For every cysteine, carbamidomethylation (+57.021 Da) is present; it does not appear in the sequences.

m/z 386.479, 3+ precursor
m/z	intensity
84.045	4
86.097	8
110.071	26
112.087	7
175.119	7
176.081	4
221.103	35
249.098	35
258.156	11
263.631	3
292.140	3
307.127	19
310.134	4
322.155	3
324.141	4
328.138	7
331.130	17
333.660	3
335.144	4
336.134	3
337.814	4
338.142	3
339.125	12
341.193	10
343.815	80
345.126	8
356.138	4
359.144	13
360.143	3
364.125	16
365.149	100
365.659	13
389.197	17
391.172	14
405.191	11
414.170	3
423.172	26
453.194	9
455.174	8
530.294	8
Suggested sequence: (pyro)-QHDM(ox)GHMM(ox)R [favoured, 80%] / (pyro)-QHDM(ox)GHM(ox)MR [outside chance, 15%]
Species: Homo sapiens; Precursor neutral mass: 1156.415 Da
Peaks accounted for (best match): a1 = 84.045, immonium H = 110.071, immonium R-NH3 = 112.087, y1 = 175.119, a2 = 221.103, b2 = 249.098, y2-CH4SO = 258.156, y5-CH4SO++ = 292.140, y2 = 322.155, y5++ = 324.141, a3 = 336.134, b3 = 364.125, precursor-CH4SO+++ = 365.149, y3-CH4SO = 389.197, y7-CH4SO++ = 423.172, y3 = 453.194, y7++ = 455.174

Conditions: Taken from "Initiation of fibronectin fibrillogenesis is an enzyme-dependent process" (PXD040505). Sample: Homo sapiens. Proteins reduced with DTT, alkylated with iodoacetamide, trypsin digested in solution or in gel; C18 desalting; reverse-phase nanoLC on a Reprosil capillary; Q Exactive Plus or HF, positive mode, top 10 or top 18 HCD; MaxQuant or Andromeda search with lysine oxidation as a variable modification. Proteins were digested with trypsin. Note that fragmentation was by HCD.